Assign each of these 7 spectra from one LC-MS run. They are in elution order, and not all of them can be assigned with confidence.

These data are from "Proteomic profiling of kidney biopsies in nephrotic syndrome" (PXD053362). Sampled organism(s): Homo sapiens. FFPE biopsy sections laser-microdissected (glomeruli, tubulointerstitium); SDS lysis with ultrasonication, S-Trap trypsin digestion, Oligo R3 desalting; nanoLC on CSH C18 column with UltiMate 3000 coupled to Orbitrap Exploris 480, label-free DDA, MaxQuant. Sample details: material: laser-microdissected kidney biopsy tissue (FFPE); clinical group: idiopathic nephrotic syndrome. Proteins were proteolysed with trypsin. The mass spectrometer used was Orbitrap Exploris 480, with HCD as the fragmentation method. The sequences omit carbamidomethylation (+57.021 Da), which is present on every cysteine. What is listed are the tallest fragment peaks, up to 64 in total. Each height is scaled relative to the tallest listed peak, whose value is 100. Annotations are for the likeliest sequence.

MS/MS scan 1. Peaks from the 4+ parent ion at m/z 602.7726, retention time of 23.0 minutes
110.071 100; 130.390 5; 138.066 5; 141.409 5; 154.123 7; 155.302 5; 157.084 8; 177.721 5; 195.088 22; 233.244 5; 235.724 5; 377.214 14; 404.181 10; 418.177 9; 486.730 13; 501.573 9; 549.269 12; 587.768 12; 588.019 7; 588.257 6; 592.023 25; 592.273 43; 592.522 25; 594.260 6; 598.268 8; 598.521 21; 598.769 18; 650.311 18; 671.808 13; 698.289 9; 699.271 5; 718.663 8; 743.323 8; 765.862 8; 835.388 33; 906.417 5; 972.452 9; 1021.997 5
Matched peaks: Imm-H 110.071; y8 835.388; b2 195.088; precursor-NH3^4 598.521; precursor-NH3^4 M+1 598.769; y6 650.311; y3 377.214; y9^2 486.730; y13-H2O^2 671.808; y11^2 587.768; y5 549.269; b8 698.289; b9^2 418.177; y9 972.452; precursor-H2O^4 598.268
Assignment: HGQSGSSGHGRQ[Deamidated]GTTHGQTGDTTR (low); alternatively HGQ[Deamidated]SGSSGHGRQGTTHGQTGDTTR (very low)

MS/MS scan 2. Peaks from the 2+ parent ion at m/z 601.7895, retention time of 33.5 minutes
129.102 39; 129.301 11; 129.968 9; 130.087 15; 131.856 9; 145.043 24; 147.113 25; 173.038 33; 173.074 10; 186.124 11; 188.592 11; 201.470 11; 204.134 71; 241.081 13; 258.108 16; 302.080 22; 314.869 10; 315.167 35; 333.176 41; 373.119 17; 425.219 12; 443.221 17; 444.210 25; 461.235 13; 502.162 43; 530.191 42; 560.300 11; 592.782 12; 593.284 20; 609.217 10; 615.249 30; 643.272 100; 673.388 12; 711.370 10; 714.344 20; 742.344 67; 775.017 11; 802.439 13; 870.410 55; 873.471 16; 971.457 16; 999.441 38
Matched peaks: b6 643.272; y2 204.134; b7 742.344; b8 870.410; b5 530.191; y3 333.176; y1-H2O 129.102; b9 999.441; y3-H2O 315.167; y4-NH3 444.210; y1 147.113; a7 714.344; y4-H2O 443.221; QE internal 258.108; y8 873.471; y1-NH3 130.087; y4 461.235; y7 802.439; y6 673.388; precursor-H2O^2 592.782; y5 560.300; y2-H2O 186.124
Assignment: M[Oxidation]AE[Dehydrated]AELVQEGK (fairly high)
Mods: oxidation on M1 and dehydration on E3; Mass error: -0.4 ppm; Share of listed intensity explained: 68%; Bond coverage: 8 of 10

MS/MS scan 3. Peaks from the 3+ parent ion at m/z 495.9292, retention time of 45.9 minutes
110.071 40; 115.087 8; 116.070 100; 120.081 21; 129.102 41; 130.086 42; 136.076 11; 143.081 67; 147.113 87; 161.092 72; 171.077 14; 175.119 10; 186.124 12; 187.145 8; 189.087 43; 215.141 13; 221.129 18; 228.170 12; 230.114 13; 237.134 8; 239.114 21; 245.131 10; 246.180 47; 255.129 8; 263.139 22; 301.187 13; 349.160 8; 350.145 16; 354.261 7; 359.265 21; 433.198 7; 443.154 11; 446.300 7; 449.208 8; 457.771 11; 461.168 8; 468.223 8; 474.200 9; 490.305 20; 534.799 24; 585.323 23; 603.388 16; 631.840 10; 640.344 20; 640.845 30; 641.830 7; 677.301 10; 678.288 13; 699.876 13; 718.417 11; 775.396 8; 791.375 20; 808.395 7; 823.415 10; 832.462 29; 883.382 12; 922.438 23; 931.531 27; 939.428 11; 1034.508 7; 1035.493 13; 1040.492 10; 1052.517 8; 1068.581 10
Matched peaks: y1 147.113; a2 161.092; y2 246.180; b2 189.087; y1-NH3 130.086; y1-H2O 129.102; Imm-H 110.071; y11-NH3^2 640.845; y7 832.462; y8 931.531; y9^2 534.799; y10^2 585.323; y3 359.265; TH internal 239.114; y11-H2O^2 640.344; y4 490.305; y5 603.388; b2-H2O 171.077; y12^2 699.876; TQ internal 230.114; b8 883.382; y2-H2O 228.170; y6 718.417; y9 1068.581; LM internal 245.131; NDLM internal 474.200; HV internal 237.134; TQTH internal 468.223; b8-H2O^2 433.198
Assignment: STQTHVNDLMLVK (high)
Mods: none; Mass error: +0.0 ppm; Share of listed intensity explained: 57%; Bond coverage: 12 of 12

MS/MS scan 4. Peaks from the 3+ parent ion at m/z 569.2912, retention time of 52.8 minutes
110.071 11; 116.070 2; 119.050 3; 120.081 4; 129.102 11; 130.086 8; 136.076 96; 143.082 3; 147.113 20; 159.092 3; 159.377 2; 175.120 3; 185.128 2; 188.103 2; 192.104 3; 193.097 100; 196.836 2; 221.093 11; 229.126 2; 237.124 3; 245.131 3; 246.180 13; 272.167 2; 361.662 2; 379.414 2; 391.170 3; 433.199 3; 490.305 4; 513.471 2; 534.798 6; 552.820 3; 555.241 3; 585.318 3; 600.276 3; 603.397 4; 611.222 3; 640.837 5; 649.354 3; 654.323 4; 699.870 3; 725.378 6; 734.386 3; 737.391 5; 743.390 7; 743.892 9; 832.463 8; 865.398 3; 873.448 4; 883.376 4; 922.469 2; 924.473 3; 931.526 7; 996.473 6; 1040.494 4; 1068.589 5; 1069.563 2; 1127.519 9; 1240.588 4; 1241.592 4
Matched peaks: a2 193.097; Imm-Y 136.076; y1 147.113; y2 246.180; y1-H2O 129.102; Imm-H 110.071; b2 221.093; y13^2 M+1 743.892; y1-NH3 130.086; y7 832.463; y13^2 743.390; y8 931.526; y9^2 534.798; y11-NH3^2 640.837; y9 1068.589; y5 603.397; y4 490.305; y12^2 699.870; y11^2 649.354; y10^2 585.318; y13-H2O^2 734.386; LM internal 245.131; b11-NH3^2 600.276
Assignment: GYSTQTHVNDLMLVK (high)
Mods: none; Mass error: +0.7 ppm; Share of listed intensity explained: 74%; Bond coverage: 11 of 14

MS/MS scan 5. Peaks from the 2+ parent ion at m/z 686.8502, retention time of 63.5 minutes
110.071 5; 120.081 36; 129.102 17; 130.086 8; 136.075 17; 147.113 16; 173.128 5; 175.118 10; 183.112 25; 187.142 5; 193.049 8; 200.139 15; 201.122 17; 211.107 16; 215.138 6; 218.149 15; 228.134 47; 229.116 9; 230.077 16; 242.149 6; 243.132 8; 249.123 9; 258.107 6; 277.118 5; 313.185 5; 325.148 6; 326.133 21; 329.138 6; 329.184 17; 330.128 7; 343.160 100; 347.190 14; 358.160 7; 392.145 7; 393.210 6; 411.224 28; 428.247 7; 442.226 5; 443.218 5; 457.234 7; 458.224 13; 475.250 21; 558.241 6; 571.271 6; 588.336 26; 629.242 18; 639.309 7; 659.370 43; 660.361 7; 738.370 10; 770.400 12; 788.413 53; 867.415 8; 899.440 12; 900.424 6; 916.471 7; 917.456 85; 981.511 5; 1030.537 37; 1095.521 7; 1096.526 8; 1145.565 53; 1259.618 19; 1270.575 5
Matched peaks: b3 343.160; y8 917.456; y7 788.413; y10 1145.565; b2 228.134; y6 659.370; y9 1030.537; y5 588.336; y4 475.250; b3-NH3 326.133; y11 1259.618; y2-NH3 201.122; y1-H2O 129.102; b2-NH3 211.107; y1 147.113; ND internal 230.077; y2 218.149; a2 200.139; y3 347.190; y4-NH3 458.224; y8-H2O 899.440; y7-H2O 770.400; DL internal 229.116; LE internal 243.132; y1-NH3 130.086; EEA internal 330.128; DLE internal 358.160; QQ[Deamidated] internal 258.107; y8-NH3 900.424; LQ internal 242.149; LE-CO internal 215.138; b3-H2O 325.148; EALQ internal 442.226; ALQ internal 313.185
Assignment: LNDLEEALQQ[Deamidated]AK (high)
Mods: deamidation on Q10; Mass error: -1.7 ppm; Share of listed intensity explained: 71%; Bond coverage: 11 of 11

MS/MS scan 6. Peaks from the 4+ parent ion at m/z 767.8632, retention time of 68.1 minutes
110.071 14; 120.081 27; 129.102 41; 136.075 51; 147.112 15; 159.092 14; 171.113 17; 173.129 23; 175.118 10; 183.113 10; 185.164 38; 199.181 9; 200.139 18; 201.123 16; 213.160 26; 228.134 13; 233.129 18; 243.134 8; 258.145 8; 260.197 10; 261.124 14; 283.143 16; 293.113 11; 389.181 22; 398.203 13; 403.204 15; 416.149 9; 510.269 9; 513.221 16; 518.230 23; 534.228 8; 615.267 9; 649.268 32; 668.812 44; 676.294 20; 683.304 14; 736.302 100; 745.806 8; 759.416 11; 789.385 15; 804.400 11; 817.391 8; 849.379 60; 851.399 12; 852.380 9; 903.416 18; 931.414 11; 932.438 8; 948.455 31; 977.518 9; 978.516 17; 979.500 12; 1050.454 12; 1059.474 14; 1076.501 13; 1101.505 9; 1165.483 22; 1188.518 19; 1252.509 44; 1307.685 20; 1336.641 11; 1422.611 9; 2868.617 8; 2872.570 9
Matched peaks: y6 736.302; y7 849.379; Imm-Y 136.075; a2 185.164; y5 649.268; y8 948.455; b2 213.160; y4 518.230; y3 403.204; Imm-H 110.071; b15-NH3^2 851.399; y1 175.118
Assignment: VLYDAELSQM[Oxidation]QTHVSDTSVVLSMDNNR (fairly high)
Mods: oxidation on M10; Mass error: +0.3 ppm; Share of listed intensity explained: 35%; Bond coverage: 8 of 26

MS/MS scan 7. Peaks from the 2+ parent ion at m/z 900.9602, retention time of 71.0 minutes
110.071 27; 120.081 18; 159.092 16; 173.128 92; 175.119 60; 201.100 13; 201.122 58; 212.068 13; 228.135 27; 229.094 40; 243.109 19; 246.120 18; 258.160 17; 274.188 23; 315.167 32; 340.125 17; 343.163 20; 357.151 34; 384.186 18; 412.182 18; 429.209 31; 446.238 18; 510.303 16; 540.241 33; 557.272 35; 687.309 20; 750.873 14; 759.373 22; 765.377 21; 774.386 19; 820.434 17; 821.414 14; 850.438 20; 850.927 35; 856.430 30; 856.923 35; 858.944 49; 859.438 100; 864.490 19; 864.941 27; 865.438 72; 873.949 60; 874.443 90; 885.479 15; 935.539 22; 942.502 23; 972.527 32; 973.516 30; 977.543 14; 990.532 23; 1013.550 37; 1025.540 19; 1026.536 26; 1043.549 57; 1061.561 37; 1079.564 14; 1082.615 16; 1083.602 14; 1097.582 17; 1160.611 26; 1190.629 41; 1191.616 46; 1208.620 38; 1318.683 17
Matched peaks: a2 173.128; y1 175.119; b2 201.122; b5 557.272; NNQ internal 357.151; b5-NH3 540.241; b3 315.167; b4 429.209; y7 1026.536; y2 274.188; b6-NH3 687.309; b4-NH3 412.182; Imm-F 120.081; y8 1097.582; y8-H2O 1079.564
Assignment: SLNNQFASFIDK[Hex]VR (fairly high)
Mods: a hexose on K12; Mass error: +0.3 ppm; Share of listed intensity explained: 26%; Bond coverage: 8 of 13